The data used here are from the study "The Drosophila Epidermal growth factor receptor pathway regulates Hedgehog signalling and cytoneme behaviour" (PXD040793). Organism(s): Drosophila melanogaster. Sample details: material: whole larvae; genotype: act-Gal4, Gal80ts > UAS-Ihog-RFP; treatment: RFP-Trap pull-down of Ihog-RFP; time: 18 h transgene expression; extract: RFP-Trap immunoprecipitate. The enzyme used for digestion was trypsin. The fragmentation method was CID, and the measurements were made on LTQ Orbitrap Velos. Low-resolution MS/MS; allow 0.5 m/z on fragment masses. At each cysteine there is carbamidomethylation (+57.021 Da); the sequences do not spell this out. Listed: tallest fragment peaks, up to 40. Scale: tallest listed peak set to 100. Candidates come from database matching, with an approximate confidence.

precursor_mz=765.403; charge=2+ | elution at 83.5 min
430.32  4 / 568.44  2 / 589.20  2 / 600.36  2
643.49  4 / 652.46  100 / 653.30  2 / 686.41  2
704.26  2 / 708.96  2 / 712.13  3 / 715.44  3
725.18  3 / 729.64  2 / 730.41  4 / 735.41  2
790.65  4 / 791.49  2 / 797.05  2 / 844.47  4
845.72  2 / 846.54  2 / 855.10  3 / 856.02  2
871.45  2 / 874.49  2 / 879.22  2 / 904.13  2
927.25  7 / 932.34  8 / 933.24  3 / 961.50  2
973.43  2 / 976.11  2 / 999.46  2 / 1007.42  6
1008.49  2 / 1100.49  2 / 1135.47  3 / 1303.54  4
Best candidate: LLPAQYEDGISAPR
Confidence: almost certain, 99%
PTMs: none
Calculated monoisotopic mass: 1528.7886 Da
Share of listed intensity explained: 64%
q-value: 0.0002
Protein's organism: Drosophila melanogaster
Precursor neutral mass: 1528.791 Da
Residues whose order the peaks leave open: P3-A4, G9-I10, S11-R14
Identified fragments: y4 = 430.32; y6 = 600.36; y7 = 715.44; y8 = 844.47; y9 = 1007.42; y10 = 1135.47; y12 = 1303.54; y12++ = 652.46; y13++ = 708.96; b6 = 686.41; b10 = 1100.49; y9 isotope = 1008.49